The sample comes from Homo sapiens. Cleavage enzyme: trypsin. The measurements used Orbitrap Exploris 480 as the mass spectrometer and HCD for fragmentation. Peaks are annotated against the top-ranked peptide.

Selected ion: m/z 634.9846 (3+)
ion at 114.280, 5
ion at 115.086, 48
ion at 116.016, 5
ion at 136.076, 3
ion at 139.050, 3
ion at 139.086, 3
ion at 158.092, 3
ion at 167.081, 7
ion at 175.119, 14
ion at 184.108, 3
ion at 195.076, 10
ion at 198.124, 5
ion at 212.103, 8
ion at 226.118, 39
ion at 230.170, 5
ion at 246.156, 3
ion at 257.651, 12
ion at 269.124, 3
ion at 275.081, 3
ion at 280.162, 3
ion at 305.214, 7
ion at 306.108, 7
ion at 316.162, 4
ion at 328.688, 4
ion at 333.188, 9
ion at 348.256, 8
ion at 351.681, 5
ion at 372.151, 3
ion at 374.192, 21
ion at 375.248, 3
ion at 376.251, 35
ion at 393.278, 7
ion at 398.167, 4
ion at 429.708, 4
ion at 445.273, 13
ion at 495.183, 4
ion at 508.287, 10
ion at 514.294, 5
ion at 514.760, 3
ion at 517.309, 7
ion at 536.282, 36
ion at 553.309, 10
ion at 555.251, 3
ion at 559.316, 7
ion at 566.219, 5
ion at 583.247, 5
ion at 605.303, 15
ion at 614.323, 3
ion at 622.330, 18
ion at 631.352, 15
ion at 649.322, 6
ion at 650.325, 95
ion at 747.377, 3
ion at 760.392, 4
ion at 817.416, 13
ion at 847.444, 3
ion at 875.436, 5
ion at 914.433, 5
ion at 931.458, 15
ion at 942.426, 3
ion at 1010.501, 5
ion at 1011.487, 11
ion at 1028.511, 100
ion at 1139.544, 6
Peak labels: y1 +R 175.12, y2 +A 246.16, y3 +S 333.19, y5 +AI 517.31, y6 +N 631.35, y7 +E 760.39, y8 +G 817.42, y9 +N 931.46, y10 +P 1028.51, y10 2+ 514.76, b1 +(+304.21)-A 376.25, b2 +C(+57.02) 536.28, b3 +N 650.33, b4 +P 747.38, b5 +Q 875.44, y1-NH3 158.09, y3-NH3 316.16, y6-NH3 614.32, y9-NH3 914.43, y10-H2O 1010.50, y10-NH3 1011.49, y11-NH3 1139.54, a1 348.26, a2 508.29, a3 622.33, a5 847.44, int NP-CO 184.11, int PQ-CO 198.12, int NP 212.10, int PQ 226.12, int PNG 269.12, int C(+57.02)N 275.08, int GENA 372.15, int PNGE 398.17, int PNGENA 583.25, intact tag 305.21
Assignment: (+304.21)-AC(+57.02)NPQPNGENAISAR (0.99)
Modified residues: a TMTpro tag on the N-terminus and carbamidomethylation on C2; Chemical formula: C71[13C]7H128N24[15N]2O27S; Calculated monoisotopic mass: 1901.9338 Da; Intensity explained: 70%; Bond coverage: 13 of 14; Residues the ladder does not order: A11-I12